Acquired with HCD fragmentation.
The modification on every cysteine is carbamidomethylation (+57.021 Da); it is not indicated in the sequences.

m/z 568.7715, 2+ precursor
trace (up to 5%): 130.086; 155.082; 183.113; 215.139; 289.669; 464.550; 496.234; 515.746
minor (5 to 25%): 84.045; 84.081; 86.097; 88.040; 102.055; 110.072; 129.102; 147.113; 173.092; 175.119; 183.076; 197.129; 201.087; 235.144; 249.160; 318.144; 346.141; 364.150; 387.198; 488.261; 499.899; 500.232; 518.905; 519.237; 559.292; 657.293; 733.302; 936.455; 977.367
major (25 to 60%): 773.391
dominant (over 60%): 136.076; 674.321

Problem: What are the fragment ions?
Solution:
y1+ 175.119
y4+ 488.261
y5+ 559.292
y6+ 674.321
y7+ 773.391
y7++ 387.198
y8+ 936.455
b2+ 201.087
b3+ 364.150
y6-NH3+ 657.293
b2-H2O+ 183.076
b3-H2O+ 346.141
a1+ 102.055
a2+ 173.092
imm E-H2O 84.045
imm Y 136.076

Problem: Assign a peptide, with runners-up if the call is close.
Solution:
* EAYVN(+0.98)ANQAR, probability 0.99